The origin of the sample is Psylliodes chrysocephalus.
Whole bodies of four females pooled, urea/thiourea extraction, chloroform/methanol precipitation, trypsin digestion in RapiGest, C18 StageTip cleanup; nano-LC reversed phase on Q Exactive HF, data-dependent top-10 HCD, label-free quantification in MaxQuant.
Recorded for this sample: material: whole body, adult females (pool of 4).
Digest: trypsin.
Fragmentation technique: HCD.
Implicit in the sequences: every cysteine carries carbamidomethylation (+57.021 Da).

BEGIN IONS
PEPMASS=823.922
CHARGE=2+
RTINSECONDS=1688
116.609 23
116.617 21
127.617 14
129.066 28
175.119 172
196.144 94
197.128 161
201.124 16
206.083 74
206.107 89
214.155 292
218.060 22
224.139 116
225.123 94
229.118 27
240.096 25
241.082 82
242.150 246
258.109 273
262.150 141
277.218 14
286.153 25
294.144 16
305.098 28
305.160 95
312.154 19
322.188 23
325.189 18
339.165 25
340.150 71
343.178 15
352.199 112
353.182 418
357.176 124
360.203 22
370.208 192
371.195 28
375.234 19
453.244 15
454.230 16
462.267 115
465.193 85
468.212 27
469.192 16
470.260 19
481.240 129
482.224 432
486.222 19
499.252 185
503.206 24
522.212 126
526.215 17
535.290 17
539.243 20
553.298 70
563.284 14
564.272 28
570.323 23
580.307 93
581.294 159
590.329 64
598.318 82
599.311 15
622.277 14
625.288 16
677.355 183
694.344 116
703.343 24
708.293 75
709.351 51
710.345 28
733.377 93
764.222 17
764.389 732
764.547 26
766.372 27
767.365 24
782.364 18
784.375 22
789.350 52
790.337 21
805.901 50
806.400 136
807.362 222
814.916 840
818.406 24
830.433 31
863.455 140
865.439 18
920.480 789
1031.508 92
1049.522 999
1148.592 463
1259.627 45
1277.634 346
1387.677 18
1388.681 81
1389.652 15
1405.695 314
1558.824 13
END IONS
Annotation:
175.119,y1+
262.150,y2+
375.234,y3+
462.267,y4+
590.329,y5+
677.355,y6+
764.389,y7+
863.455,y8+
920.480,y9+
1049.522,y10+
1148.592,y11+
1277.634,y12+
1405.695,y13+
703.343,y13++
242.150,b2+
370.208,b3+
499.252,b4+
598.318,b5+
784.375,b7+
1031.508,y10-H2O+
1259.627,y12-H2O+
1387.677,y13-H2O+
694.344,y13-H2O++
224.139,b2-H2O+
225.123,b2-NH3+
352.199,b3-H2O+
353.182,b3-NH3+
481.240,b4-H2O+
482.224,b4-NH3+
580.307,b5-H2O+
581.294,b5-NH3+
709.351,b6-H2O+
766.372,b7-H2O+
767.365,b7-NH3+
865.439,b8-H2O+
214.155,a2+
570.323,a5+
814.916,p-H2O++
201.124,int SI
229.118,int EV
240.096,int QE-H2O
258.109,int QE
339.165,int QEV-H2O
357.176,int QEV
371.195,int LQE
470.260,int LQEV
486.222,int QEVE
Sequence: QLQEVEGVSSQSISR, probability 99%
Modified residues: none | Monoisotopic mass: 1645.8271 Da | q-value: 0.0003 | Protein match: Paramyosin (PSYICH_LOCUS13448, A0A9P0GES1) | Position in protein: 810-824 | Species: Psylliodes chrysocephalus | Measured neutral mass: 1645.829 Da